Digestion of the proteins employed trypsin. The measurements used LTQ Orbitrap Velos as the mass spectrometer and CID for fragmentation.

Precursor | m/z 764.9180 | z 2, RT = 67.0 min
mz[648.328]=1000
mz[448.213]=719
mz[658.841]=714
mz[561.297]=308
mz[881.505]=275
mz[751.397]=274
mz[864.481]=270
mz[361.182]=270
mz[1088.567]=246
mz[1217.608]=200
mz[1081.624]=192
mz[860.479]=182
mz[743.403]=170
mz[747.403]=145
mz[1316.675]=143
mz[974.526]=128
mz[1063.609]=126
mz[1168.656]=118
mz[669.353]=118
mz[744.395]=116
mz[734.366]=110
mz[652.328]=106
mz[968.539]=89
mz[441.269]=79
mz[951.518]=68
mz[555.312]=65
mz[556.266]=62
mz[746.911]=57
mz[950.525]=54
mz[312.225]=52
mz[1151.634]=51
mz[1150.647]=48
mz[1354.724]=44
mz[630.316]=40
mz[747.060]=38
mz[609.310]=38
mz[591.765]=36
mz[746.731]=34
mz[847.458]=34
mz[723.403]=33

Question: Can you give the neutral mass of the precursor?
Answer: First m/z − 1.00728, then × 2: 1527.821 Da.

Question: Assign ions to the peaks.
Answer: y3 (361.182), y4 (448.213), y5 (561.297), y6 (648.328), y8 (860.479), y9 (974.526), y10 (1088.567), y11 (1217.608), y11^2+ (609.310), y12 (1316.675), y12^2+ (658.841), b3 (312.225), b4 (441.269), b5 (555.312), b6 (669.353), b8 (881.505), b9 (968.539), b10 (1081.624), b11 (1168.656), b13 (1354.724), y6-18 (630.316), y7-18 (743.403), b6-17 (652.328), b7-17 (751.397), b8-17 (864.481), b9-18 (950.525), b9-17 (951.518), b10-18 (1063.609), b11-18 (1150.647), b11-17 (1151.634)

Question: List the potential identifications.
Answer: LVVENNVLSLSGER (confident)

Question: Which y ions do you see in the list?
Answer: y3, y4, y5, y6, y8, y9, y10, y11 and y12.

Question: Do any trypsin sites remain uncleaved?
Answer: Zero.

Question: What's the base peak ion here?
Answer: m/z 648.328 is due to y6, that is, the last 6 residues (SLSGER), charge 1+.